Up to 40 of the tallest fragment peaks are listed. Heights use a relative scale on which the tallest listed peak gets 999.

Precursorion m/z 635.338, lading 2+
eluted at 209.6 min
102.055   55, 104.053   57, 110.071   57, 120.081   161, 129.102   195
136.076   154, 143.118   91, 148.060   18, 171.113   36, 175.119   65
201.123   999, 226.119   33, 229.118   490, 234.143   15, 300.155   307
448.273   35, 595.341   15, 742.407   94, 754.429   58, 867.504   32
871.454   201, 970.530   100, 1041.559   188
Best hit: DIAVEFFTLSK [high]
PTMs: none | Explained intensity: 86% | Bonds covered: 7 of 10 | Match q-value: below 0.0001 | From protein: Aminotransferase (alaC, Q88PN2) | Protein positions: 234-244 | Species: Pseudomonas putida | Measured neutral mass: 1268.661 Da | Residues the ladder does not order: D1-I2, T8-L9, S10-K11
Assignments: imm(E) at 102.055 | imm(F) at 120.081 | y1-H2O at 129.102 | AV-CO internal at 143.118 | AV internal at 171.113 | a2 at 201.123 | b2 at 229.118 | y2 at 234.143 | b3 at 300.155 | y4 at 448.273 | y5 at 595.341 | y6 at 742.407 | y7 at 871.454 | y8 at 970.530 | y9 at 1041.559

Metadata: This one is from Pseudomonas putida KT2440. Sample conditions: strain: PaW85 (KT2440 isogenic); material: whole cells; genotype: rluA deletion; medium: M9 glucose + casamino acids; time: mid-log phase. enzyme=trypsin. The instrument in this experiment was LTQ Orbitrap XL.